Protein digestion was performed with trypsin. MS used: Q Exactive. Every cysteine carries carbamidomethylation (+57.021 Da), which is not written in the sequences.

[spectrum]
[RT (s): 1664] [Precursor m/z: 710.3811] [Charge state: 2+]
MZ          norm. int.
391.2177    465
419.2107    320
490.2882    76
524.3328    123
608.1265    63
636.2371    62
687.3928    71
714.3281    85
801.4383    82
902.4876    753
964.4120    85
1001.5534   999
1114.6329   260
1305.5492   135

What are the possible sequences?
{"[Gln->pyro-Glu]-QGHIVTNYHVIR": 0.99}

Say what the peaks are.
y4 524.3328; y5 687.3928; y6 801.4383; y7 902.4876; y8 1001.5534; y9 1114.6329; b4 419.2107

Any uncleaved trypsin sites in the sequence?
There are none.

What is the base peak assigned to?
The ion observed at m/z 1001.5534 is y8. It represents the last 8 residues (VTNYHVIR), charge 1+.

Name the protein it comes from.
Protease Do-like 1, chloroplastic (DEGP1, O22609), residues 165 to 176; it is shared, with other genes numbering 1.